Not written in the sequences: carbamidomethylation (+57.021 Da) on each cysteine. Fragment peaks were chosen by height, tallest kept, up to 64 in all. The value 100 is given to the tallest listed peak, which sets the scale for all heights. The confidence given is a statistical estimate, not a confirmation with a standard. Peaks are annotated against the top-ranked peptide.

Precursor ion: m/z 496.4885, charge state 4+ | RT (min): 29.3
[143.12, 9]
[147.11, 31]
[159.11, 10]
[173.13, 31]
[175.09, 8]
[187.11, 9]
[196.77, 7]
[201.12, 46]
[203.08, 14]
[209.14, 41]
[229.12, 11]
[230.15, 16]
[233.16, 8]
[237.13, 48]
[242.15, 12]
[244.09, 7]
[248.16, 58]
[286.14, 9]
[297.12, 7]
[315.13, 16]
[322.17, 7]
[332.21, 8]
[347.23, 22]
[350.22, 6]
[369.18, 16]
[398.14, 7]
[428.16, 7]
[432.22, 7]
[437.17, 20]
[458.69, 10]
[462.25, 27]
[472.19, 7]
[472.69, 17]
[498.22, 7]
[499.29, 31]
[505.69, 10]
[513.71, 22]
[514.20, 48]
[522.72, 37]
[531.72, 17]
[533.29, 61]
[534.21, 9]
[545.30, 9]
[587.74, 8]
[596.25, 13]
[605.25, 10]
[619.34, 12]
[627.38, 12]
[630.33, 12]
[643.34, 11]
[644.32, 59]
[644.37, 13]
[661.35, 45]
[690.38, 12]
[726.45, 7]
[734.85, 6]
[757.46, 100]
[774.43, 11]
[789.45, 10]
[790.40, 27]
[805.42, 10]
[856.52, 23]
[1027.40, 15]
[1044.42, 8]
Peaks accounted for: y1 = 147.11; y2 = 248.16; y3 = 347.23; y4 = 462.25; y5 = 533.29; y6 = 661.35; y7 = 774.43; b2 = 244.09; b10^2+ = 531.72; b11^2+ = 605.25; y2-18 = 230.15; y6-18 = 643.34; y6-17 = 644.32; y6-18^2+ = 322.17; b5-18 = 534.21; b8-17^2+ = 437.17; b9-18^2+ = 472.19; b9-17^2+ = 472.69; b10-18 = 1044.42; b10-18^2+ = 522.72; b11-18^2+ = 596.25; internal ADV = 286.14; internal QAD = 315.13
Match: QDNGHHSNATFIQADVTK - firm, 99%
Modified residues: none | Elemental formula: C83H127N27O30 | Error: +0.3 ppm | Bonds covered: 9 of 17 | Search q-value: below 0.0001 | Source protein: phosphoethanolamine N-methyltransferase (pmt, A0A8C4GPJ6) | Residues: 86-103
Likely interfering peptide: HVIVLAEGR, 2+, precursor 497.30. Ions: b2 = 237.13; b3 = 350.22; y4 = 432.22; y5 = 545.30; y6 = 644.37; y7 = 757.46; y8 = 856.52

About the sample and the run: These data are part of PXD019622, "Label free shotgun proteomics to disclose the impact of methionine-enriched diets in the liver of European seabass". The analysed material came from Dicentrarchus labrax. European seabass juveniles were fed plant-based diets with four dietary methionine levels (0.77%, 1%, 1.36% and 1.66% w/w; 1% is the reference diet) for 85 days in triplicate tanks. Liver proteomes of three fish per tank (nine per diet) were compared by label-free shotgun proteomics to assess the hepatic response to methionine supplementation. Sample conditions: material: liver; time: 85 days of feeding. Protein digestion was performed with trypsin. Instrument of acquisition: Q Exactive.